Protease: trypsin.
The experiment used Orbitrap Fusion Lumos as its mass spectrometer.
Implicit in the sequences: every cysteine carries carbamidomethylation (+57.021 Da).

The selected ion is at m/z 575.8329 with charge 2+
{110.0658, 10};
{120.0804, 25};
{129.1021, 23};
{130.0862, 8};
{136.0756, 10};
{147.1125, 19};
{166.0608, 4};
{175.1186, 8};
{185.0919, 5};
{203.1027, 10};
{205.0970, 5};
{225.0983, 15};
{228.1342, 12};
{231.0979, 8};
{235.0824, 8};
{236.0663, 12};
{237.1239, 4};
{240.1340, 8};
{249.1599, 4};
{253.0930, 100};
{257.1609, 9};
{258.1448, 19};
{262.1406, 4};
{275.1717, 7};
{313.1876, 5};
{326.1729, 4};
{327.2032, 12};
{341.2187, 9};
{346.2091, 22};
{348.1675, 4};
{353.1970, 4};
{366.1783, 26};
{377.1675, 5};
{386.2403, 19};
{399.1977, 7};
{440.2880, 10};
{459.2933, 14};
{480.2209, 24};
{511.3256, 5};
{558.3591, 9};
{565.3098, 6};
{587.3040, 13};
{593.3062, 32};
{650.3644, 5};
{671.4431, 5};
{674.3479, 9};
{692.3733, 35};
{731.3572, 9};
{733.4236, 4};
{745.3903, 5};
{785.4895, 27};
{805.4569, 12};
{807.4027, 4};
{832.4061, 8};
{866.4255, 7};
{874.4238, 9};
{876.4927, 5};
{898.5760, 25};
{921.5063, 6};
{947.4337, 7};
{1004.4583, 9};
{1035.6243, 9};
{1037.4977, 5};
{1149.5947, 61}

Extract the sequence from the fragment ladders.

In neutral form, the 2+ precursor at m/z 575.8329 has a mass of 1149.651 Da.

y ions, from the C-terminus, starting at water plus a proton (19.018):
y1 147.1125: +128.0947 = K
y2 275.1717: +128.0592 = Q
y3 346.2091: +71.0374 = A
y4 459.2933: +113.0842 = L/I
y5 558.3591: +99.0658 = V
y6 671.4431: +113.0840 = L/I
y7 785.4895: +114.0464 = N
y8 898.5760: +113.0865 = L/I
y9 1035.6243: +137.0483 = H
Step from the last y ion to MH+: 115.03 = D

In the b series, reading runs from the N-terminus and begins at a proton (1.007):
b2 253.0930: +252.0857 = maybe D + H; order not shown
b3 366.1783: +113.0853 = L/I
b4 480.2209: +114.0426 = N
b5 593.3062: +113.0853 = L/I
b6 692.3733: +99.0671 = V
b7 805.4569: +113.0836 = L/I
b8 876.4927: +71.0358 = A
Delta (MH+ - H2O - last b): 256.16 = maybe K + Q; order not shown

The matched peptide is DHINIVIAQK, calculated mass 1149.651 Da. Note that the steps do not separate L from I.

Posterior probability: 0.99
Identified fragments: y1 (147.1125); y2 (275.1717); y3 (346.2091); y4 (459.2933); y5 (558.3591); y6 (671.4431); y7 (785.4895); y8 (898.5760); y9 (1035.6243); b2 (253.0930); b3 (366.1783); b4 (480.2209); b5 (593.3062); b6 (692.3733); b7 (805.4569); b8 (876.4927); y1-H2O (129.1021); y1-NH3 (130.0862); y2-H2O (257.1609); y2-NH3 (258.1448); b2-H2O (235.0824); b3-H2O (348.1675); a2 (225.0983); a5 (565.3098); internal IN (228.1342); internal IAQ (313.1876); internal NIV (327.2032); internal INI (341.2187); internal INIV (440.2880)
Another precursor seems to contribute: FGDTGSPLDDK (2+, m/z 576.27): b2 (205.0970); y2 (262.1406); y3 (377.1675); y5 (587.3040); y7 (731.3572); y8 (832.4061); y9 (947.4337); y10 (1004.4583)